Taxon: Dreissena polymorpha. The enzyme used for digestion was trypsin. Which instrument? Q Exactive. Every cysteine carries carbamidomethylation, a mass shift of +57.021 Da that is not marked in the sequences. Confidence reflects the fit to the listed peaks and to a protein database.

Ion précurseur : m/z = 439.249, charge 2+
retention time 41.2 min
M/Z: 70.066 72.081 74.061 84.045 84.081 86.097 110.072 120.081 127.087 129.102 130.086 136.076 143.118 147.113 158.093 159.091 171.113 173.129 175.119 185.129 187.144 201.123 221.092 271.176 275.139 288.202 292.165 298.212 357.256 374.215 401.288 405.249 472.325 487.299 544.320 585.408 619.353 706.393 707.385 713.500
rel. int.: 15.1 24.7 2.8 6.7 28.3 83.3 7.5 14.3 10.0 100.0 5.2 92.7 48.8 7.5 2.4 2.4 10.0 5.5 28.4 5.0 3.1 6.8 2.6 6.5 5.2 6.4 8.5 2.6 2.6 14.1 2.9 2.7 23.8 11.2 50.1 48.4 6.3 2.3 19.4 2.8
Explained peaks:
  175.12 y1 +R
  374.22 y3 +AQ
  487.30 y4 +L
  544.32 y5 +G
  707.39 y6 +Y
  171.11 b2 +GL
  158.09 y1-NH3
  143.12 a2
  185.13 internal LA
  221.09 internal YG
  84.05 imm. Q-NH3
  86.10 imm. L/I
  136.08 imm. Y
Sequences that fit: {"GLYGLAQR": "high"}
PTMs: none
Matched intensity: 51%
Cleavages seen: 5 of 7
Order not shown by the fragments: G1-L2, A6-Q7